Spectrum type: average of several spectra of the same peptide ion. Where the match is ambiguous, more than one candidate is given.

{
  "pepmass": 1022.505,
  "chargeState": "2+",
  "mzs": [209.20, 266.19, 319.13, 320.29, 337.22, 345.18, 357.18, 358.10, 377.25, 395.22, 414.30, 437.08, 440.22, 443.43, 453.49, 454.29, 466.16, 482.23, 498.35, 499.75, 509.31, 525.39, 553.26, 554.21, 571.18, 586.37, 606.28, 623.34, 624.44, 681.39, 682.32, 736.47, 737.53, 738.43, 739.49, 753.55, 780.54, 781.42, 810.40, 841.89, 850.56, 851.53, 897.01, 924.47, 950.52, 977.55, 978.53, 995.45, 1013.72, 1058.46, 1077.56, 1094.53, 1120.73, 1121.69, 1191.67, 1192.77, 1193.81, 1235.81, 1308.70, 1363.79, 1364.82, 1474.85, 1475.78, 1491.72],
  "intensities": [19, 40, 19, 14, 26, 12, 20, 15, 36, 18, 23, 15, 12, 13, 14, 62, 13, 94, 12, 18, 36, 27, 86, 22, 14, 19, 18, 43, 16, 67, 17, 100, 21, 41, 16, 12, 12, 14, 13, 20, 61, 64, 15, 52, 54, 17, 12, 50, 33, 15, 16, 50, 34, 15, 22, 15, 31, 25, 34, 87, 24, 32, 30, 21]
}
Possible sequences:
* SEQHAQGADAVVDLNNEL(+6)K - 0.99
Mods: a heavy SILAC label on L18
Intensity explained: 75%
Protein: Lysine--tRNA ligase (lysS, P0A8N3)
Order not fixed by the main ion series: S1-Q3, L18-K19
Fragment matches:
mz,ion
736.47,y6
482.23,b4
1363.79,y13
553.26,b5
681.39,b6
851.53,y7
454.29,a4
850.56,y16(2+)
950.52,y8
924.47,b9
1094.53,b11
995.45,b10
623.34,y5
738.43,b7
266.19,y2
377.25,y3-18
509.31,y4
1120.73,y10
1308.70,b13
1013.72,parent-18(2+)
525.39,y9(2+) or a5
1235.81,y11
1364.82,y13 isotope
554.21,b5 isotope
1491.72,y14
737.53,y6 isotope
606.28,y5-17
395.22,y3
682.32,b6 isotope
977.55,b10-18
624.44,y5 isotope
1077.56,b11-17
739.49,b7 isotope
1121.69,y10 isotope
781.42,a8
978.53,b10-18 isotope
345.18,b3
498.35,b10(2+)

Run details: Organism: Escherichia coli. The method of fragmentation was HCD. Low-resolution MS/MS; allow 0.5 m/z on fragment masses.